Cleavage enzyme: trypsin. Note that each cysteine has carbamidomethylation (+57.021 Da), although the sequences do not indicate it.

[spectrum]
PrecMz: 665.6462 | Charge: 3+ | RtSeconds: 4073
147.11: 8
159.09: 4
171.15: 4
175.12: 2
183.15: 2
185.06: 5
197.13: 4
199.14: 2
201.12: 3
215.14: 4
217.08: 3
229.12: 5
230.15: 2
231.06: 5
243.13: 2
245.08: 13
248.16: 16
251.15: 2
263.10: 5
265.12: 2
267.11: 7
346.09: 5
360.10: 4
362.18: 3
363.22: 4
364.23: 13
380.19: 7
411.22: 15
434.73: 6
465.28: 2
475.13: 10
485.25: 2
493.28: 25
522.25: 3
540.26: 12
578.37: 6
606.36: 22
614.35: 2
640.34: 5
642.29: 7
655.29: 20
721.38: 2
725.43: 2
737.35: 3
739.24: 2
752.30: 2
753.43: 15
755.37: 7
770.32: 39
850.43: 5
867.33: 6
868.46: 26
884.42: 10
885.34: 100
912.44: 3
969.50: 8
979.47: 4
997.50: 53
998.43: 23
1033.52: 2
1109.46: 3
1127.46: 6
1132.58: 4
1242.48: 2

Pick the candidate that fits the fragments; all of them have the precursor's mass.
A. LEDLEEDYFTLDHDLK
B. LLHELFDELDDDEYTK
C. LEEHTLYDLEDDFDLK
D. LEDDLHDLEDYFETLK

Answer: B, LLHELFDELDDDEYTK.

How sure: secure, 99%
Fragment assignments: 147.11 is y1, 248.16 is y2, 411.22 is y3, 540.26 is y4, 655.29 is y5, 770.32 is y6, 885.34 is y7, 998.43 is y8, 1127.46 is y9, 364.23 is b3, 493.28 is b4, 606.36 is b5, 753.43 is b6, 868.46 is b7, 434.73 is b7(2+), 997.50 is b8, 230.15 is y2-H2O, 522.25 is y4-H2O, 752.30 is y6-H2O, 867.33 is y7-H2O, 1109.46 is y9-H2O, 850.43 is b7-H2O, 465.28 is a4, 578.37 is a5, 725.43 is a6, 201.12 is int(LD-CO), 215.14 is int(EL-CO), 217.08 is int(DE-CO), 229.12 is int(LD), 231.06 is int(DD), 243.13 is int(EL), 245.08 is int(DE), 251.15 is int(LH), 263.10 is int(FD), 265.12 is int(YT), 267.11 is int(HE), 346.09 is int(DDD), 360.10 is int(DDE), 362.18 is int(LHE-H2O), 380.19 is int(LHE), 475.13 is int(DDDE)